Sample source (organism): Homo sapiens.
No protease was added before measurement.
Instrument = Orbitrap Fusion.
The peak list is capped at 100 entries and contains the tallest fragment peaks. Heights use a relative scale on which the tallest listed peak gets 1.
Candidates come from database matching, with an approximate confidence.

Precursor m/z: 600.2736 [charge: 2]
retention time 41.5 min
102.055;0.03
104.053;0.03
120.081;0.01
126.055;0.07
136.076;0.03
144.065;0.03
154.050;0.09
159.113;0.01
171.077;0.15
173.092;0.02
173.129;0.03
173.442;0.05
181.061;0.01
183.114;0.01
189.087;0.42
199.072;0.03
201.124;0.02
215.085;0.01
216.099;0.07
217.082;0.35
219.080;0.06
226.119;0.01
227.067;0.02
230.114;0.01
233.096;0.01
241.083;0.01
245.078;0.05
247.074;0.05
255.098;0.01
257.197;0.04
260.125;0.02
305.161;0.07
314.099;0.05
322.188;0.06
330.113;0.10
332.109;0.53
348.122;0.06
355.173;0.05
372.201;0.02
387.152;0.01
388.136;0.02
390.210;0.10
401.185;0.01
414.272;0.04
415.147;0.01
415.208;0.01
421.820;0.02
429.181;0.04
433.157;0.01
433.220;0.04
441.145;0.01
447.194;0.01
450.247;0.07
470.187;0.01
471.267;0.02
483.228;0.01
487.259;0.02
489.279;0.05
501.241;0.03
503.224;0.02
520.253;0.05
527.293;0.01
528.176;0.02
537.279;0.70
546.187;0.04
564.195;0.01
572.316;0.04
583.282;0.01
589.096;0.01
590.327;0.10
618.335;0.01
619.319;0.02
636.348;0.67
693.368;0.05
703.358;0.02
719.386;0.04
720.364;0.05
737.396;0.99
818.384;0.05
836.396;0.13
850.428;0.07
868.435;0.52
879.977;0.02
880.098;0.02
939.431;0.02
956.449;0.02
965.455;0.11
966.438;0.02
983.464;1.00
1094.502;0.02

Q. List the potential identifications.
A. SEDMTVSQRF, 99%

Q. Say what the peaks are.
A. y8 (983.464) | y6 (737.396) | y4 (537.279) | y5 (636.348) | b3 (332.109) | y7 (868.435) | a2 (189.087) | b2 (217.082) | y8-H2O (965.455) | DMT-H2O internal (330.113) | y7-H2O (850.428) | SQ internal (216.099) | y3 (450.247) | y2-NH3 (305.161) | DMT internal (348.122) | y2 (322.188) | DM-CO internal (219.080) | y4-NH3 (520.253) | b3-H2O (314.099) | y6-NH3 (720.364) | ED internal (245.078) | DM internal (247.074) | y3-NH3 (433.220) | b5-H2O (546.187) | y6-H2O (719.386) | TV-CO internal (173.129) | b2-H2O (199.072) | Imm-E (102.055) | Imm-M (104.053) | ED-H2O internal (227.067) | y9-H2O (1094.502) | y8-NH3 (966.438) | SQR internal (372.201) | VSQR internal (471.267) | TV internal (201.124) | y5-NH3 (619.319) | MT internal (233.096) | Imm-F (120.081) | b5 (564.195) | TV-H2O internal (183.114) | MT-H2O internal (215.085) | DMTV internal (447.194) | y8-H2O++ (483.228) | y5-H2O (618.335)

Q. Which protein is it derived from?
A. Extended synaptotagmin-2 (ESYT2, A0FGR8), residues 626 to 635.

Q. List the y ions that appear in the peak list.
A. y2, y3, y4, y5, y6, y7 and y8.